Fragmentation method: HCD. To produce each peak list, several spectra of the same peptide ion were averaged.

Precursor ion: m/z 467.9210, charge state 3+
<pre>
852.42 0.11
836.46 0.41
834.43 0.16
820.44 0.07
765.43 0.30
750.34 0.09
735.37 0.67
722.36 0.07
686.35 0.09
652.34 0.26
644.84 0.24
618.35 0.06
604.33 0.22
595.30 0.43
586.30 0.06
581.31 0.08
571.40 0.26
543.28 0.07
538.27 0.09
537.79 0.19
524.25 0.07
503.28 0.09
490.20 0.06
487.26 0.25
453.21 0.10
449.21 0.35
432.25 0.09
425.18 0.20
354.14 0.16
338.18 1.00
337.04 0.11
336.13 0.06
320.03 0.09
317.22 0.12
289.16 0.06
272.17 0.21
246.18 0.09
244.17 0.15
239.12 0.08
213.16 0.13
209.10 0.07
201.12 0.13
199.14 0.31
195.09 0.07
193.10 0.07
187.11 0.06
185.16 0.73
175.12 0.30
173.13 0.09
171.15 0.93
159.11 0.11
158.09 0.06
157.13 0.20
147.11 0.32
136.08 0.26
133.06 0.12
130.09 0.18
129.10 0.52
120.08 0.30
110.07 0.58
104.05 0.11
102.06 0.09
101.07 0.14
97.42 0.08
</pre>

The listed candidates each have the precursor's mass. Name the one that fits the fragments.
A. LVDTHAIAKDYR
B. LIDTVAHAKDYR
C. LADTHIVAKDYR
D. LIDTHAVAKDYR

A fits best. Count the b and y ions that match: 12 for A, 6 for B, 7 for C and 6 for D.

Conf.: 99%
Labelled peaks: y2 (338.18), a2 (185.16), Imm-H (110.07), y10 2+ (595.30), y7 (836.46), y6 (765.43), y1 (175.12), y5 (652.34), Imm-Y (136.08), y8 2+ (487.26), y11 2+ (644.84), internal-DTHA (425.18), y9 2+ (537.79), internal-DTH (354.14), b2 (213.16), y3 (453.21), internal-TH (239.12), y4 (581.31), internal-HA (209.10), internal-DTH-H2O (336.13), y10-H2O 2+ (586.30), y1-NH3 (158.09)